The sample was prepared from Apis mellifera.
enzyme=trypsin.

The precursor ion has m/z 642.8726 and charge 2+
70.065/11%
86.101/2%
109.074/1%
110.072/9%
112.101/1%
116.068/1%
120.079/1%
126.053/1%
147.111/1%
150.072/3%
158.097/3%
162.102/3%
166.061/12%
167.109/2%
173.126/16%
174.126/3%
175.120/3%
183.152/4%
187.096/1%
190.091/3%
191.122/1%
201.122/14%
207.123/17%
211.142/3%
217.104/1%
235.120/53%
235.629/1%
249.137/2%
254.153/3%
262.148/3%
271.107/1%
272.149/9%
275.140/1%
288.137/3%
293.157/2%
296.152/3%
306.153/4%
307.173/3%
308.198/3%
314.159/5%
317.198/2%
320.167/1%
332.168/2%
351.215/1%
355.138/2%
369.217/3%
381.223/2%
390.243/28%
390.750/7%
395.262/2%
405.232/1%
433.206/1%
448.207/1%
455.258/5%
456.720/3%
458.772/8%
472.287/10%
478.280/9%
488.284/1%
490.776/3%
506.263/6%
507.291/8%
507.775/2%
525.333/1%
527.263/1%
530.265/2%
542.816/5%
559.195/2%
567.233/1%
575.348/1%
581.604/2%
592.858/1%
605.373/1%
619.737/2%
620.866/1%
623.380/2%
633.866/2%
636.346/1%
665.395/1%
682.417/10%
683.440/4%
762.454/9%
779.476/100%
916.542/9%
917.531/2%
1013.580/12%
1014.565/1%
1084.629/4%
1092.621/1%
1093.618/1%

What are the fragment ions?
70.065 is imm P | 110.072 is imm H | 158.097 is y1-NH3 | 173.126 is a2 | 174.126 is a2 M+1 | 175.120 is y1 | 183.152 is PI-CO internal | 201.122 is b2 | 207.123 is PH-CO internal | 211.142 is PI internal | 235.120 is PH internal | 254.153 is b3-H2O | 262.148 is y2 | 293.157 is b6-H2O++ | 306.153 is APH internal | 308.198 is PPI internal | 332.168 is PHP internal | 351.215 is b4-H2O | 369.217 is b4 | 381.223 is y7-H2O++ | 390.243 is y7++ | 390.750 is y7++ M+1 | 455.258 is y4-NH3 | 458.772 is y8++ | 472.287 is y4 | 478.280 is a5 | 506.263 is b5 | 507.291 is y9++ | 542.816 is y10++ | 605.373 is PPIPIS internal | 633.866 is parent-H2O++ | 665.395 is y6-NH3 | 682.417 is y6 | 762.454 is y7-NH3 | 779.476 is y7 | 916.542 is y8 | 917.531 is y8 M+1 | 1013.580 is y9 | 1084.629 is y10 | 1092.621 is b11-H2O

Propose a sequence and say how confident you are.
TVAPHPPIPISR
Conf.: 0.99

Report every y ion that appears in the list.
y1, y2, y4, y6, y7, y8, y9 and y10.

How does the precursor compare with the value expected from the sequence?
By calculation the m/z is 642.8748, which means an error of -3.4 ppm.